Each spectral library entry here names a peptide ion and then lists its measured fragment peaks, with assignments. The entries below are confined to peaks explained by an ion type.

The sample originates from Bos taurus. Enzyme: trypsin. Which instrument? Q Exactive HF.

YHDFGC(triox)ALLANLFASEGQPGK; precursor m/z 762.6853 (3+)
- 185.128|58 = int AL
- 186.087|144 = int AN
- 200.139|85 = int NL-CO
- 204.134|136 = y2
- 217.081|48 = int SE
- 219.112|57 = int FA
- 228.134|74 = int NL
- 283.176|78 = y3-H2O
- 299.171|198 = int LAN
- 301.131|86 = b2
- 301.186|1000 = y3
- 340.161|49 = int GQPG
- 412.254|59 = int LLAN
- 416.152|57 = b3
- 486.266|186 = y5
- 534.724|62 = b9^2+
- 615.305|90 = y6
- 620.253|99 = b5
- 683.807|59 = b12^2+
- 702.339|363 = y7
- 771.234|50 = b6
- 773.376|515 = y8
- 824.263|49 = b7-H2O
- 842.274|468 = b7
- 920.445|559 = y9
- 927.362|69 = a8
- 955.357|515 = b8
- 1033.537|97 = y10
- 1068.442|207 = b9
- 1139.483|80 = b10
- 1147.580|89 = y11
- 1218.610|55 = y12
- 1253.527|77 = b11
Estimated confidence: high, 90%

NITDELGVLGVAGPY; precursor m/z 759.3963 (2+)
- 127.087|110 = int GP-CO
- 136.076|91 = imm Y
- 155.082|240 = int GP
- 171.113|19 = int LG
- 182.082|29 = y1
- 185.166|22 = int VL-CO
- 200.139|179 = a2
- 213.161|22 = int VL
- 215.140|30 = int IT
- 217.083|33 = int TD
- 226.119|42 = int AGP
- 228.134|105 = b2
- 243.134|21 = int EL
- 270.182|44 = int LGV
- 279.134|1000 = y2
- 285.157|23 = int GVAG
- 312.155|22 = b3-NH3
- 327.203|19 = int GVLG
- 329.184|26 = b3
- 336.155|339 = y3
- 341.220|25 = int LGVA
- 346.126|33 = int TDE
- 407.191|117 = y4
- 415.184|20 = int DELG
- 459.210|34 = int ITDE
- 563.285|41 = y6
- 573.258|37 = b5
- 676.367|92 = y7
- 686.340|35 = b6
- 726.339|41 = b7-NH3
- 743.354|50 = b7
- 824.423|24 = b8-H2O
- 825.409|41 = b8-NH3
- 842.426|71 = b8
- 1012.532|23 = b10
Estimated confidence: very high, 99%

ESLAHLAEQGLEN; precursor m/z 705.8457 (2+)
- 101.071|112 = imm Q
- 102.055|349 = a1
- 110.071|260 = imm H
- 133.061|577 = y1
- 143.118|243 = int GL-CO
- 171.113|322 = int GL
- 215.139|118 = int LE-CO
- 223.155|69 = int HL-CO
- 240.097|72 = int EQ-H2O
- 243.133|120 = int LE
- 244.093|1000 = y2-H2O
- 251.150|117 = int HL
- 258.107|97 = int EQ
- 262.103|280 = y2
- 490.242|76 = b9^2+
- 509.749|194 = b10-H2O^2+
- 510.260|96 = a5
- 518.750|176 = b10^2+
- 520.248|82 = b5-H2O
- 538.264|169 = b5
- 651.341|231 = b6
- 722.373|158 = b7
- 833.409|145 = b8-H2O
- 851.414|254 = b8
- 979.478|167 = b9
- 1018.492|262 = b10-H2O
- 1036.500|634 = b10
- 1121.594|122 = a11
- 1131.551|93 = b11-H2O
- 1149.583|206 = b11
Estimated confidence: very high, 98%

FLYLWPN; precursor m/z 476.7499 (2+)
- 70.066|701 = imm P
- 86.097|943 = imm L/I
- 120.081|561 = imm F
- 133.061|186 = y1
- 136.076|237 = imm Y
- 159.091|259 = imm W
- 213.087|200 = y2-NH3
- 230.113|1000 = y2
- 233.165|279 = a2
- 249.159|99 = int LY-CO
- 261.160|300 = b2
- 277.154|126 = int LY
- 399.167|56 = y3-NH3
- 416.191|106 = y3
- 424.221|226 = b3
Estimated confidence: high, 95%